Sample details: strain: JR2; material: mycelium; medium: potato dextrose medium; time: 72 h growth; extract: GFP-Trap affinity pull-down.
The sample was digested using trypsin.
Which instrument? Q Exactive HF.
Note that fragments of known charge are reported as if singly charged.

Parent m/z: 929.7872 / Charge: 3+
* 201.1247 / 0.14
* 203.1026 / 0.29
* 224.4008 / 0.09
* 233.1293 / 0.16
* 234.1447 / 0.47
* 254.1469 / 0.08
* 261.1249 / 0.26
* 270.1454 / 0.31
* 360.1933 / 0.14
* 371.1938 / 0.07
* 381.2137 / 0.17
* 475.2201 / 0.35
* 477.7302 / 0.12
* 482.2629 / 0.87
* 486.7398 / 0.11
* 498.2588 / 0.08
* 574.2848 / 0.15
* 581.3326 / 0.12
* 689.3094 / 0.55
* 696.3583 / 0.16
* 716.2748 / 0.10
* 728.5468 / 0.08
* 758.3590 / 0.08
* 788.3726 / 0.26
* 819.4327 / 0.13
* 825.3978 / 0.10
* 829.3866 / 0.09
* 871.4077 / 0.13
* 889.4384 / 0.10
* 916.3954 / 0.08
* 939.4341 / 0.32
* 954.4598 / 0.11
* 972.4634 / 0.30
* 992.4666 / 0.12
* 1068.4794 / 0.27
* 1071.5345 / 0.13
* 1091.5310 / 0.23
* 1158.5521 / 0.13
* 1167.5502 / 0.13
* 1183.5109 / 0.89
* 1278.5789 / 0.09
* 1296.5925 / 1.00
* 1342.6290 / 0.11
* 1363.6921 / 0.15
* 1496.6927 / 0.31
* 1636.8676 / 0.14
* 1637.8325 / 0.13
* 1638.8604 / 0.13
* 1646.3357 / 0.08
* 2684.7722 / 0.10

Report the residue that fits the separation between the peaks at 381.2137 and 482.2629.
The separation is 101.0492, consistent with threonine (T) at residue mass 101.0477.

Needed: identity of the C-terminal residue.
Lysine (K).

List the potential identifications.
- TTPYVDVDVTTVSLLDENEDVTFSK	firm, 99%

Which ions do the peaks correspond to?
ion	m/z
y2	234.14
y3	381.21
y4	482.26
y5	581.33
y6	696.36
y7	825.40
y8	939.43
y9	1068.48
y10	1183.51
y11	1296.59
y13	1496.69
b2	203.10
b10	1091.53
y11-H2O	1278.58
b7-H2O	758.36
b9-H2O	972.46
int VT	201.12
int PY-CO	233.13
int PY	261.12
int PYV	360.19
int PYVD	475.22
int PYVDV	574.28
int PYVDVD	689.31